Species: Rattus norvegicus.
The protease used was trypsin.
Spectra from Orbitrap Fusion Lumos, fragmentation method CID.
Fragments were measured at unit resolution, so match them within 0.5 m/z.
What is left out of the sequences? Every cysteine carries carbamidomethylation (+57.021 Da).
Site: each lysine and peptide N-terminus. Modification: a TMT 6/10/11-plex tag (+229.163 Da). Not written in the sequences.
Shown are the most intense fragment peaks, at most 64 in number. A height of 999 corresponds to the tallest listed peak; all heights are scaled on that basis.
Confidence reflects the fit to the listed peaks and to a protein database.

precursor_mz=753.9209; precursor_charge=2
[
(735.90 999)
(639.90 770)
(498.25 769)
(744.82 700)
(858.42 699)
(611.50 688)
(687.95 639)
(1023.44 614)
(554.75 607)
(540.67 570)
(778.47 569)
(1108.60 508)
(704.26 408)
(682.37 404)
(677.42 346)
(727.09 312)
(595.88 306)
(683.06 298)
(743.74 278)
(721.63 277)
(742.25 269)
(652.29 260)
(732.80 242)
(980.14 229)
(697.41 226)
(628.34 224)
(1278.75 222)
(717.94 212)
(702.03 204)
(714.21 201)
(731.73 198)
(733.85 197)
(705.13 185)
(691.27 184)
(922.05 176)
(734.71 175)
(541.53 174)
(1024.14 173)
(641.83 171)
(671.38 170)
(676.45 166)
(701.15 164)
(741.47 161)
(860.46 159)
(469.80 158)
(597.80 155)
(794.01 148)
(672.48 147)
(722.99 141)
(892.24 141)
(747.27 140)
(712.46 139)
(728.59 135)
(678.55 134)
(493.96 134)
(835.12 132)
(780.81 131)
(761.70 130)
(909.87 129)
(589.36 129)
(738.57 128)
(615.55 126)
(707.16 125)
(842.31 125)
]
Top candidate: AEEEHLGILGPL
Match confidence: strong
PTMs: only the fixed ones
Formula: C65[13C]4H112N15[15N]O21
Intensity explained: 26%
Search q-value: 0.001
Source protein: Ceruloplasmin (Cp, A0A8I6A708)
Protein's organism: Rattus norvegicus
Neutral mass: 1505.827 Da
Matched peaks: 498.25: b7^2; 554.75: b8^2; 611.50: b9^2; 639.90: b10^2; 682.37: y7; 744.82: p-18^2; 1108.60: b8; 1278.75: b10